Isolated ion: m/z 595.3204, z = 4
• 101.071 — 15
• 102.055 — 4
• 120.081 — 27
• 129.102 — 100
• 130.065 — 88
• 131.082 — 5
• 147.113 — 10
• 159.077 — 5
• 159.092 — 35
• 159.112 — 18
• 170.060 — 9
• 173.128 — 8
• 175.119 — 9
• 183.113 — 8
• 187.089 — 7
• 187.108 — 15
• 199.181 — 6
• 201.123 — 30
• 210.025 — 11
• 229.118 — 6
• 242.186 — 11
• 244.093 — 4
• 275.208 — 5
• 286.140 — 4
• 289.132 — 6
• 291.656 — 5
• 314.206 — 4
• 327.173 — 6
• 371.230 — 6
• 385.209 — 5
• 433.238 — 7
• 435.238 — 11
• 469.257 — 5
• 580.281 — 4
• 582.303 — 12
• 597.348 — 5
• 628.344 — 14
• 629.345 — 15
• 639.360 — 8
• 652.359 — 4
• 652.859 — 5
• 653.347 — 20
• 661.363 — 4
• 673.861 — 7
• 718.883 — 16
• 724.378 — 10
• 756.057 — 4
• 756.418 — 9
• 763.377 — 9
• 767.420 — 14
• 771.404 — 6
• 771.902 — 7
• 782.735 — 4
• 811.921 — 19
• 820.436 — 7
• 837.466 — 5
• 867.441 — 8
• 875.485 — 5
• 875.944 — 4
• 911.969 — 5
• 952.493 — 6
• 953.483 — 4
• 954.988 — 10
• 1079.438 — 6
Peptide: IKEVSAQWDQLKDLAAFC[Carbamidomethyl]KK
Assignment confidence: secure
Modified residues: carbamidomethylation on C18; Theoretical neutral mass: 2377.2464 Da; Matched intensity: 52%; Precursor neutral mass: 2377.252 Da; Order not fixed by the main ion series: I1-K2, S5-A6, L11-K12
Peak labels:
129.10	y1-H2O
159.09	immonium W
120.08	immonium F
653.35	y5
811.92	y13^2
718.88	y12^2
101.07	immonium Q
582.30	y4
435.24	y3
242.19	b2
954.99	y16^2
147.11	y1
724.38	y6
756.42	b7
867.44	y14-NH3^2
820.44	y7-NH3
771.90	b13^2+i
327.17	y5^2
952.49	y8
371.23	b3
771.40	b13^2
275.21	y2
652.86	y11-NH3^2
837.47	y7
291.66	y4^2
597.35	y10^2
652.36	y11-H2O^2
102.06	immonium E
661.36	y11^2
875.94	y14^2

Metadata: Sample from Homo sapiens. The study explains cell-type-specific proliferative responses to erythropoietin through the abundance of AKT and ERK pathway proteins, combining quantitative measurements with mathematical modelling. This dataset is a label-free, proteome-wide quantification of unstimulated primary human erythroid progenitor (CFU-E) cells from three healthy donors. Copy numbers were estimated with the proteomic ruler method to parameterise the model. Experimental condition: strain: primary erythroid progenitor (CFU-E) cells; material: whole cell lysate; clinical group: healthy donor; treatment: unstimulated, growth factor deprived; method: label-free LC-MS/MS, Q Exactive. The digesting enzyme was trypsin. Fragmentation = HCD.